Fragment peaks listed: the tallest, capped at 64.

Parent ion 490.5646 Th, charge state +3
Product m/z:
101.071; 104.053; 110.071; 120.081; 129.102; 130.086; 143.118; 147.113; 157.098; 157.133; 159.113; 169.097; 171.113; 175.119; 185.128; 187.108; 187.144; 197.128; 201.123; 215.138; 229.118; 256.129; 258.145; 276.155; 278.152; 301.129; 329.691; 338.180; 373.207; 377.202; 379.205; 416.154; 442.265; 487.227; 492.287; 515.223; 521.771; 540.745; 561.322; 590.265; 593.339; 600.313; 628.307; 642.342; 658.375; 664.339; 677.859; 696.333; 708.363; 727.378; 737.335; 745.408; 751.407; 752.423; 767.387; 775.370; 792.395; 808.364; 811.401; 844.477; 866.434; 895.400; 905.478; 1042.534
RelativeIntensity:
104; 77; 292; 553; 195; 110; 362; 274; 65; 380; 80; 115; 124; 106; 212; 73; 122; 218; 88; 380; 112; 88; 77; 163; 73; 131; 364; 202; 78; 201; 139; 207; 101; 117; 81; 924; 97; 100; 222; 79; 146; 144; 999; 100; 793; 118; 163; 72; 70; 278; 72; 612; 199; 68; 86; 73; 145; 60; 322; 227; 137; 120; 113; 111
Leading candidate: EIFGQSAFHDYR
Match confidence: 99%
Not ruled out: none found
Modified residues: none; Chemical formula: C67H92N18O20; Calculated monoisotopic mass: 1468.6735 Da; Error: -1.1 ppm; Explained intensity: 16%; Bonds covered: 7 of 11; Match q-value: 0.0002; Stretches of unproven order: E1-F3, G4-Q5, H9-D10
Assignments: F immonium (120.081), a2 (215.138), H immonium (110.071), y2 (338.180), y7 (895.400), y1 (175.119), Q immonium (101.071), y9²⁺ (540.745), y4 (590.265), y5 (737.335), y6 (808.364)
Probable second peptide in the scan: HYDVIVSPAITEK, charge 3, m/z 491.26; its peaks: y1 (147.113), y2 (276.155), b2 (301.129), y3 (377.202), b3 (416.154), b4 (515.223), y5 (561.322), b5 (628.307), y6 (658.375), b6 (727.378), y7 (745.408), y8 (844.477)

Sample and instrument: The digest was prepared with trypsin. Mass spectrometer: Orbitrap Exploris 480. Fragmentation method: HCD.